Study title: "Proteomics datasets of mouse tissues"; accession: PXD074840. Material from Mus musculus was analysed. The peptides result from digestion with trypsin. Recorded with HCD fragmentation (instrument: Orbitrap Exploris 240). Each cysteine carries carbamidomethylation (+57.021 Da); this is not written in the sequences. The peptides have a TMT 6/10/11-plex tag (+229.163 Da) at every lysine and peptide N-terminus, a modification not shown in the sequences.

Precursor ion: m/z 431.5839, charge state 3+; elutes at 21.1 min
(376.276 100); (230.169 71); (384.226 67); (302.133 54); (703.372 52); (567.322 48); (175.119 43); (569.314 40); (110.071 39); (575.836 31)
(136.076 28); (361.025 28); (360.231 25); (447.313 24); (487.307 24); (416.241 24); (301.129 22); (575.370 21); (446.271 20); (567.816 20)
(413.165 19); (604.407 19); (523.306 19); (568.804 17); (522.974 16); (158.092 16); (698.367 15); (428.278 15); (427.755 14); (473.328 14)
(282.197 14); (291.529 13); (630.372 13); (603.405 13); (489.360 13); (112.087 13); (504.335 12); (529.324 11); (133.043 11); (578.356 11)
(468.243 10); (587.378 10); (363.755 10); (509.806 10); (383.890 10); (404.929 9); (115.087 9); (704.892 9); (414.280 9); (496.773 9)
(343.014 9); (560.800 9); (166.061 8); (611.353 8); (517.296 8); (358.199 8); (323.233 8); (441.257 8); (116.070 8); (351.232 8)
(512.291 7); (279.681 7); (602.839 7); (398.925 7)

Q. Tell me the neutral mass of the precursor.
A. Evaluating 3 × (m/z − 1.00728) gives 1291.730 Da.

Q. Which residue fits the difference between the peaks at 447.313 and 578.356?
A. With a residue mass of 131.040, methionine (M) matches the gap of 131.043.

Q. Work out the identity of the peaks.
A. 376.276 (y1), 447.313 (y2), 578.356 (y3), 496.773 (y6^2+), 358.199 (b4^2+), 698.367 (b4-17), 112.087 (immonium R-17), 230.169 (cleaved tag)

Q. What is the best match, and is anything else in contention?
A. AREEMAK (prob. 95%)

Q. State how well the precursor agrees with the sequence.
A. Expected m/z 431.5847; deviation -2.0 ppm.

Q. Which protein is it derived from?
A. Flavin-containing monooxygenase 5 (Fmo5, P97872), residues 412 to 418.

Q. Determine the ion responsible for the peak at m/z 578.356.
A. m/z: 578.356 | Ion: y3 | Description: the last 3 residues (MAK), charge 1+

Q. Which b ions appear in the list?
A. b4.